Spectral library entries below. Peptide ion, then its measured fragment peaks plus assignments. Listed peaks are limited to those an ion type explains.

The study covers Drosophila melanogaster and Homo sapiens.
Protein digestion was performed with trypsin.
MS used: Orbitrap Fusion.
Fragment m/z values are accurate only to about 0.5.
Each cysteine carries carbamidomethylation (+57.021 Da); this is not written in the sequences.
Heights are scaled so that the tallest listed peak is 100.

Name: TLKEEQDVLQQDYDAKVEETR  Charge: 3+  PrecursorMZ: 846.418
136.1	11	imm Y
187.2	59	a2
215.1	21	b2
276.1	46	y2
343.2	12	b3
405.2	16	y3
416.8	26	y7++
454.1	13	b4-H2O
472.2	28	b4 or b8++
534.2	30	y4
601.2	16	b5
613.3	12	y10++
633.2	49	y5
634.2	13	y5 13C
729.3	16	b6
741.4	14	y12++
761.3	19	y6
762.4	12	y6 13C
775.1	100	y19+++
798.3	22	y13++
832.3	34	y7
833.3	16	y7 13C
844.2	18	b7
905.0	18	y15++
943.3	10	b8
947.3	22	y8
948.4	11	y8 13C
1033.6	23	y17++
1056.5	13	b9
1098.2	67	y18++
1110.4	13	y9
1162.2	31	y19++
1225.5	13	y10
1226.5	11	y10 13C
Conf.: 99%

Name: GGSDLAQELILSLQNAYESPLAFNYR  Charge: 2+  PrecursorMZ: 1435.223
175.0	15	y1
317.0	20	b4
430.1	20	b5
452.1	41	y3
483.1	15	b6-H2O
501.1	12	b6
599.2	44	y4
600.1	17	y4 13C
611.2	19	b7-H2O
612.3	8	b7-H2O 13C
670.3	46	y5
740.2	14	b8-H2O
758.1	31	b8
783.3	13	y6
843.2	22	y14++ or a9
853.3	36	b9-H2O
871.2	42	b9
872.4	19	b9 13C
880.4	100	y7
881.3	25	y7 13C
966.3	10	b10-H2O
967.3	59	y8 or b10-NH3
984.4	52	b10
985.4	28	b10 13C
1079.5	10	b11-H2O
1096.4	9	y9
1097.4	29	b11
1098.4	12	b11 13C
1167.4	9	b12-NH3
1259.4	15	y10
1260.4	15	y10 13C
1998.9	8	y17
Conf.: 99%

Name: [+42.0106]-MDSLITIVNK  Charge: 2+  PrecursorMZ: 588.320
129.1	14	y1-H2O
146.0	31	a1
147.0	15	y1
174.0	46	b1
244.0	7	y2-NH3
261.1	41	y2
289.0	29	b2
348.1	12	a3
358.0	71	b3-H2O
359.0	7	b3-H2O 13C
360.1	35	y3
361.1	8	y3 13C
376.0	32	b3
376.9	6	b3 13C
471.1	42	b4-H2O
473.2	16	y4
489.1	18	b4
574.2	63	y5
575.2	13	y5 13C
685.1	8	b6-H2O
687.3	100	y6
688.3	26	y6 13C
800.3	17	y7
801.3	6	y7 13C
887.3	18	y8 or a8
1002.4	18	y9
1003.5	6	y9 13C
Conf.: 99%

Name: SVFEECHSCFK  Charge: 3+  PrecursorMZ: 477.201
120.5	38	imm F
147.4	13	y1 or y2++
159.4	100	a2
187.3	14	b2
277.3	15	y2-NH3
294.3	6	y2
339.7	3	y5++
419.7	6	y6++
454.3	6	y3
484.4	7	y7++
539.7	13	y8-H2O++
541.2	16	y4
542.2	3	y4 13C
548.9	11	y8++
622.4	32	y9++
678.3	11	y5
679.2	4	y5 13C
838.2	10	y6
839.2	4	y6 13C
967.3	14	y7
968.2	6	y7 13C
1096.4	4	y8
1097.3	3	y8 13C
Conf.: 99%

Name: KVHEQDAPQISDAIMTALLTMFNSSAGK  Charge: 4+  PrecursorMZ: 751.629
120.0	37	imm F
129.1	14	y1-H2O
404.9	14	b7++
573.9	17	b10++
605.2	17	b5-NH3
617.4	25	b11++
674.9	27	b12++
710.3	100	y7
711.3	22	y7 13C
767.2	81	b14++
808.4	22	b7
832.9	33	b15++
841.3	31	y8
842.4	18	y8 13C
882.9	23	b16++
918.7	38	b17++
942.3	64	y9
943.3	31	y9 13C
Conf.: 99%